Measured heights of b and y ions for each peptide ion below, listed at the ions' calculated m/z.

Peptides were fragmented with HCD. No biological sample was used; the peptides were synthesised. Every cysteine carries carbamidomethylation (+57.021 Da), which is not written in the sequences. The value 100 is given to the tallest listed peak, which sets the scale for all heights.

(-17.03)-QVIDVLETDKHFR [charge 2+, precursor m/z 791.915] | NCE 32
BEGIN PEAKS
moz:175.119 | rel_int:12 | id:y_1
moz:211.108 | rel_int:2 | id:b_2
moz:322.187 | rel_int:16 | id:y_2
moz:324.192 | rel_int:26 | id:b_3
moz:402.212 | rel_int:3 | id:y_6^2+
moz:439.219 | rel_int:100 | id:b_4
moz:459.246 | rel_int:21 | id:y_3
moz:466.733 | rel_int:7 | id:y_7^2+
moz:523.275 | rel_int:19 | id:y_8^2+
moz:538.287 | rel_int:31 | id:b_5
moz:572.809 | rel_int:22 | id:y_9^2+
moz:587.341 | rel_int:38 | id:y_4
moz:630.323 | rel_int:15 | id:y_10^2+
moz:651.371 | rel_int:4 | id:b_6
moz:686.865 | rel_int:8 | id:y_11^2+
moz:702.368 | rel_int:13 | id:y_5
moz:803.416 | rel_int:37 | id:y_6
moz:932.458 | rel_int:58 | id:y_7
moz:1045.542 | rel_int:63 | id:y_8
moz:1144.611 | rel_int:10 | id:y_9
moz:1259.638 | rel_int:15 | id:y_10
moz:1408.711 | rel_int:1 | id:b_12
END PEAKS

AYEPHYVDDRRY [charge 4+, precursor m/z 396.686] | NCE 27
BEGIN PEAKS
moz:247.645 | rel_int:13 | id:y_3^2+
moz:305.159 | rel_int:95 | id:y_4^2+
moz:362.672 | rel_int:1 | id:y_5^2+
moz:375.181 | rel_int:20 | id:y_8^3+
moz:407.532 | rel_int:54 | id:y_9^3+
moz:412.206 | rel_int:11 | id:y_6^2+
moz:450.546 | rel_int:3 | id:y_10^3+
moz:493.738 | rel_int:32 | id:y_7^2+
moz:504.900 | rel_int:6 | id:y_11^3+
moz:562.268 | rel_int:29 | id:y_8^2+
moz:609.310 | rel_int:1 | id:y_4
moz:610.794 | rel_int:100 | id:y_9^2+
moz:675.315 | rel_int:3 | id:y_10^2+
END PEAKS

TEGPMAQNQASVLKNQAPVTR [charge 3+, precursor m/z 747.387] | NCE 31
BEGIN PEAKS
moz:175.119 | rel_int:31 | id:y_1
moz:231.098 | rel_int:44 | id:b_2
moz:276.167 | rel_int:8 | id:y_2
moz:288.119 | rel_int:18 | id:b_3
moz:457.264 | rel_int:13 | id:y_8^2+
moz:472.288 | rel_int:77 | id:y_4
moz:543.325 | rel_int:36 | id:y_5
moz:563.341 | rel_int:5 | id:y_10^2+
moz:606.857 | rel_int:10 | id:y_11^2+
moz:642.375 | rel_int:15 | id:y_12^2+
moz:671.383 | rel_int:31 | id:y_6
moz:706.404 | rel_int:15 | id:y_13^2+
moz:763.426 | rel_int:51 | id:y_14^2+
moz:785.426 | rel_int:90 | id:y_7
moz:827.455 | rel_int:46 | id:y_15^2+
moz:862.974 | rel_int:100 | id:y_16^2+
moz:913.521 | rel_int:54 | id:y_8
moz:928.494 | rel_int:38 | id:y_17^2+
moz:933.462 | rel_int:8 | id:b_18^2+
moz:977.020 | rel_int:21 | id:y_18^2+
moz:1005.531 | rel_int:64 | id:y_19^2+
moz:1026.605 | rel_int:44 | id:y_9
moz:1125.674 | rel_int:13 | id:y_10
moz:1212.706 | rel_int:31 | id:y_11
moz:1283.743 | rel_int:26 | id:y_12
moz:1411.802 | rel_int:5 | id:y_13
END PEAKS

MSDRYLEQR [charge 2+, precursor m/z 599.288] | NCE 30
BEGIN PEAKS
moz:175.119 | rel_int:29 | id:y_1
moz:219.080 | rel_int:2 | id:b_2
moz:303.178 | rel_int:100 | id:y_2
moz:334.107 | rel_int:2 | id:b_3
moz:432.220 | rel_int:8 | id:y_3
moz:432.738 | rel_int:78 | id:y_6^2+
moz:490.208 | rel_int:8 | id:b_4
moz:533.767 | rel_int:5 | id:y_8^2+
moz:545.304 | rel_int:10 | id:y_4
moz:653.271 | rel_int:7 | id:b_5
moz:708.367 | rel_int:24 | id:y_5
moz:766.355 | rel_int:18 | id:b_6
moz:895.398 | rel_int:88 | id:b_7
moz:1023.456 | rel_int:26 | id:b_8
END PEAKS

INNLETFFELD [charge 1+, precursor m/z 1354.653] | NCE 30
BEGIN PEAKS
moz:228.134 | rel_int:67 | id:b_2
moz:247.129 | rel_int:8 | id:y_2
moz:342.177 | rel_int:100 | id:b_3
moz:455.261 | rel_int:27 | id:b_4
moz:584.304 | rel_int:8 | id:b_5
moz:685.352 | rel_int:13 | id:b_6
moz:832.420 | rel_int:15 | id:b_7
END PEAKS

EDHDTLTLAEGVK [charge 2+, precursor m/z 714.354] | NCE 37
BEGIN PEAKS
moz:147.113 | rel_int:100 | id:y_1
moz:246.181 | rel_int:22 | id:y_2
moz:303.203 | rel_int:71 | id:y_3
moz:382.136 | rel_int:38 | id:b_3
moz:432.245 | rel_int:38 | id:y_4
moz:463.217 | rel_int:5 | id:b_8^2+
moz:497.163 | rel_int:49 | id:b_4
moz:503.282 | rel_int:42 | id:y_5
moz:592.320 | rel_int:27 | id:y_11^2+
moz:598.210 | rel_int:19 | id:b_5
moz:616.366 | rel_int:21 | id:y_6
moz:649.833 | rel_int:9 | id:y_12^2+
moz:711.294 | rel_int:23 | id:b_6
moz:717.414 | rel_int:36 | id:y_7
moz:812.342 | rel_int:23 | id:b_7
moz:830.498 | rel_int:24 | id:y_8
moz:925.426 | rel_int:12 | id:b_8
moz:931.546 | rel_int:44 | id:y_9
moz:996.463 | rel_int:11 | id:b_9
moz:1046.573 | rel_int:47 | id:y_10
moz:1182.527 | rel_int:9 | id:b_11
END PEAKS

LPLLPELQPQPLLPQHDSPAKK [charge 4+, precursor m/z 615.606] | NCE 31
BEGIN PEAKS
moz:147.113 | rel_int:6 | id:y_1
moz:211.144 | rel_int:37 | id:b_2
moz:275.208 | rel_int:3 | id:y_2
moz:324.228 | rel_int:33 | id:b_3
moz:391.711 | rel_int:2 | id:y_7^2+
moz:437.312 | rel_int:17 | id:b_4
moz:443.298 | rel_int:4 | id:y_4
moz:444.254 | rel_int:6 | id:y_12^3+
moz:504.267 | rel_int:18 | id:y_9^2+
moz:519.291 | rel_int:12 | id:y_14^3+
moz:534.365 | rel_int:2 | id:b_5
moz:560.809 | rel_int:14 | id:y_10^2+
moz:617.351 | rel_int:3 | id:y_11^2+
moz:645.357 | rel_int:4 | id:y_6
moz:663.408 | rel_int:47 | id:b_6
moz:665.878 | rel_int:100 | id:y_12^2+
moz:776.492 | rel_int:19 | id:b_7
moz:778.433 | rel_int:22 | id:y_14^2+
moz:782.416 | rel_int:5 | id:y_7
moz:904.550 | rel_int:21 | id:b_8
moz:910.474 | rel_int:1 | id:y_8
moz:1007.527 | rel_int:42 | id:y_9
moz:1120.611 | rel_int:5 | id:y_10
moz:1233.695 | rel_int:1 | id:y_11
moz:1330.748 | rel_int:13 | id:y_12
END PEAKS

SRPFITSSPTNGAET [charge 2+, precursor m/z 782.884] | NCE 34
BEGIN PEAKS
moz:120.066 | rel_int:22 | id:y_1
moz:244.140 | rel_int:46 | id:b_2
moz:249.108 | rel_int:15 | id:y_2
moz:320.145 | rel_int:2 | id:y_3
moz:341.193 | rel_int:1 | id:b_3
moz:488.262 | rel_int:21 | id:b_4
moz:491.210 | rel_int:3 | id:y_5
moz:537.783 | rel_int:3 | id:b_10^2+
moz:601.346 | rel_int:62 | id:b_5
moz:623.315 | rel_int:66 | id:b_12^2+
moz:658.833 | rel_int:2 | id:b_13^2+
moz:689.310 | rel_int:18 | id:y_7
moz:702.393 | rel_int:33 | id:b_6
moz:776.342 | rel_int:3 | id:y_8
moz:789.425 | rel_int:28 | id:b_7
moz:876.457 | rel_int:100 | id:b_8
moz:973.510 | rel_int:1 | id:b_9
moz:1074.558 | rel_int:27 | id:b_10
moz:1188.601 | rel_int:25 | id:b_11
moz:1245.622 | rel_int:22 | id:b_12
moz:1316.659 | rel_int:27 | id:b_13
moz:1445.702 | rel_int:2 | id:b_14
END PEAKS

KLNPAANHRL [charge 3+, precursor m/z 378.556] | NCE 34
BEGIN PEAKS
moz:132.102 | rel_int:4 | id:y_1
moz:213.135 | rel_int:10 | id:y_3^2+
moz:242.186 | rel_int:3 | id:b_2
moz:270.156 | rel_int:5 | id:y_4^2+
moz:288.203 | rel_int:13 | id:y_2
moz:305.675 | rel_int:4 | id:y_5^2+
moz:341.193 | rel_int:6 | id:y_6^2+
moz:356.229 | rel_int:56 | id:b_3
moz:389.720 | rel_int:37 | id:y_7^2+
moz:425.262 | rel_int:34 | id:y_3
moz:446.741 | rel_int:4 | id:y_8^2+
moz:453.282 | rel_int:18 | id:b_4
moz:524.319 | rel_int:6 | id:b_5
moz:539.305 | rel_int:51 | id:y_4
moz:595.356 | rel_int:3 | id:b_6
moz:610.342 | rel_int:100 | id:y_5
moz:681.379 | rel_int:43 | id:y_6
moz:778.432 | rel_int:40 | id:y_7
moz:892.475 | rel_int:2 | id:y_8
END PEAKS

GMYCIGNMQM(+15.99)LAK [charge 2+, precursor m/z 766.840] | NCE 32
BEGIN PEAKS
moz:147.113 | rel_int:16 | id:y_1
moz:189.069 | rel_int:13 | id:b_2
moz:218.150 | rel_int:16 | id:y_2
moz:331.234 | rel_int:8 | id:y_3
moz:352.133 | rel_int:23 | id:b_3
moz:478.269 | rel_int:18 | id:y_4
moz:512.163 | rel_int:9 | id:b_4
moz:591.277 | rel_int:3 | id:y_10^2+
moz:606.328 | rel_int:13 | id:y_5
moz:737.368 | rel_int:14 | id:y_6
moz:851.411 | rel_int:15 | id:y_7
moz:908.433 | rel_int:100 | id:y_8
moz:1021.517 | rel_int:43 | id:y_9
moz:1181.548 | rel_int:17 | id:y_10
moz:1344.611 | rel_int:3 | id:y_11
END PEAKS

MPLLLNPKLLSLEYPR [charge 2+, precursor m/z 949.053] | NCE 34
BEGIN PEAKS
moz:175.119 | rel_int:27 | id:y_1
moz:229.101 | rel_int:6 | id:b_2
moz:272.172 | rel_int:13 | id:y_2
moz:342.185 | rel_int:66 | id:b_3
moz:435.235 | rel_int:9 | id:y_3
moz:455.269 | rel_int:31 | id:b_4
moz:568.353 | rel_int:10 | id:b_5
moz:608.358 | rel_int:7 | id:y_10^2+
moz:665.380 | rel_int:10 | id:y_11^2+
moz:682.396 | rel_int:7 | id:b_6
moz:764.394 | rel_int:18 | id:y_6
moz:778.464 | rel_int:6 | id:y_13^2+
moz:877.478 | rel_int:19 | id:y_7
moz:883.532 | rel_int:11 | id:y_15^2+
moz:990.562 | rel_int:24 | id:y_8
moz:1118.657 | rel_int:11 | id:y_9
moz:1215.710 | rel_int:100 | id:y_10
moz:1329.753 | rel_int:62 | id:y_11
moz:1442.837 | rel_int:31 | id:y_12
END PEAKS

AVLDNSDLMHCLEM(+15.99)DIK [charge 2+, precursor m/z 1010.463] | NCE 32
BEGIN PEAKS
moz:147.113 | rel_int:63 | id:y_1
moz:171.113 | rel_int:85 | id:b_2
moz:260.197 | rel_int:100 | id:y_2
moz:284.197 | rel_int:17 | id:b_3
moz:375.224 | rel_int:12 | id:y_3
moz:399.224 | rel_int:12 | id:b_4
moz:513.267 | rel_int:15 | id:b_5
moz:522.259 | rel_int:20 | id:y_4
moz:715.326 | rel_int:24 | id:b_7
moz:764.386 | rel_int:20 | id:y_6
moz:811.355 | rel_int:44 | id:y_13^2+
moz:868.868 | rel_int:15 | id:y_14^2+
moz:924.417 | rel_int:49 | id:y_7
moz:925.410 | rel_int:29 | id:y_15^2+
moz:1061.475 | rel_int:51 | id:y_8
moz:1096.509 | rel_int:27 | id:b_10
moz:1192.516 | rel_int:29 | id:y_9
moz:1305.600 | rel_int:15 | id:y_10
moz:1369.624 | rel_int:12 | id:b_12
moz:1420.627 | rel_int:12 | id:y_11
moz:1498.667 | rel_int:22 | id:b_13
moz:1736.729 | rel_int:20 | id:y_14
moz:1760.729 | rel_int:20 | id:b_15
END PEAKS

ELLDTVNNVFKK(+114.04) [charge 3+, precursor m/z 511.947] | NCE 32
BEGIN PEAKS
moz:243.134 | rel_int:31 | id:b_2
moz:261.156 | rel_int:39 | id:y_1
moz:356.218 | rel_int:3 | id:b_3
moz:375.219 | rel_int:2 | id:y_5^2+
moz:389.251 | rel_int:35 | id:y_2
moz:432.240 | rel_int:3 | id:y_6^2+
moz:471.245 | rel_int:3 | id:b_4
moz:481.775 | rel_int:3 | id:y_7^2+
moz:532.298 | rel_int:2 | id:y_8^2+
moz:536.319 | rel_int:100 | id:y_3
moz:572.293 | rel_int:10 | id:b_5
moz:589.812 | rel_int:6 | id:y_9^2+
moz:635.388 | rel_int:27 | id:y_4
moz:646.354 | rel_int:3 | id:y_10^2+
moz:671.361 | rel_int:3 | id:b_6
moz:749.430 | rel_int:34 | id:y_5
moz:785.404 | rel_int:3 | id:b_7
moz:863.473 | rel_int:52 | id:y_6
moz:899.447 | rel_int:3 | id:b_8
moz:962.542 | rel_int:7 | id:y_7
moz:1063.589 | rel_int:3 | id:y_8
moz:1178.616 | rel_int:3 | id:y_9
END PEAKS